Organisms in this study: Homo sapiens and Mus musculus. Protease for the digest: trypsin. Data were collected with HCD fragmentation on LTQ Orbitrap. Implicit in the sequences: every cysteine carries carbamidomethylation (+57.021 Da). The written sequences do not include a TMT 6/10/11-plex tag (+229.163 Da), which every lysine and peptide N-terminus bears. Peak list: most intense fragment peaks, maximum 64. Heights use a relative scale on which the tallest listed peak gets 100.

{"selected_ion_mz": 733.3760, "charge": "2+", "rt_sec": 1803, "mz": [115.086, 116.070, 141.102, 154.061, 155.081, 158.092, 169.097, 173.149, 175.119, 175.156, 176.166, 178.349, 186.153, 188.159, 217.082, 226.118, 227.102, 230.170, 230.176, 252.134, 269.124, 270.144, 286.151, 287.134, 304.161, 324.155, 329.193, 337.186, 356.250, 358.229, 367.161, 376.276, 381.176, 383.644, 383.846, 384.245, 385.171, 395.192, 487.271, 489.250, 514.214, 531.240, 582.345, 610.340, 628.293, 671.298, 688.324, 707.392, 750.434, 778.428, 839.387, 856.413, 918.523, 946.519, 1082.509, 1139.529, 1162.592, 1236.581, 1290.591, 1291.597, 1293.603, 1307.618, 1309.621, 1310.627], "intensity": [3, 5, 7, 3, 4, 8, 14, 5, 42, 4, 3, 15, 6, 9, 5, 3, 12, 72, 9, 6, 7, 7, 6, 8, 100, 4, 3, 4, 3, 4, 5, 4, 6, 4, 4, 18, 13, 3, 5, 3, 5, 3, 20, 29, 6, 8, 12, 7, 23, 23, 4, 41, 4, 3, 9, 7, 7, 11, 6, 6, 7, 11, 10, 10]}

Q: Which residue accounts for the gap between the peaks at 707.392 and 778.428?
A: The two peaks differ by 71.036; this matches alanine (A), residue mass 71.037.

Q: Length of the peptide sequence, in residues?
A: The peptide is 12 residues long.

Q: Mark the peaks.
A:
- y1+ +R, 175.119
- y2+ +E, 304.161
- y6+, 688.324
- y8+ +PA, 856.413
- y10+ +PE, 1082.509
- y11+ +G, 1139.529
- b2+ +PG, 384.245
- b4+ +PE, 610.340
- b5+ +P, 707.392
- b6+ +A, 778.428
- b8+ +PA, 946.519
- b10+ +TD, 1162.592
- y1-NH3+, 158.092
- y2-H2O+, 286.151
- y2-NH3+, 287.134
- y6-NH3+, 671.298
- y8-NH3+, 839.387
- a2+, 356.250
- a4+, 582.345
- a6+, 750.434
- a8+, 918.523
- internal PA-CO, 141.102
- internal GP, 155.081
- internal PA, 169.097
- internal TD, 217.082
- internal PE, 227.102
- internal PAT-H2O, 252.134
- internal PAT, 270.144
- internal PEP, 324.155
- internal PAPA, 337.186
- internal GPEP, 381.176
- internal PATD, 385.171
- internal PEPA, 395.192
- internal PATDE, 514.214
- cleaved tag, 230.170

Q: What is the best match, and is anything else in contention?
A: PGPEPAPATDER (99%)

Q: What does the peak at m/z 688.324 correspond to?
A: Peak at m/z 688.324, assigned y6+: the last 6 residues (PATDER), charge 1+.

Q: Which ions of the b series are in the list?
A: b2, b4, b5, b6, b8 and b10.

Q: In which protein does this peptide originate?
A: Plectin (PLEC, Q15149, Homo sapiens), residues 166 to 177; the same sequence is also encoded elsewhere (other genes: 1).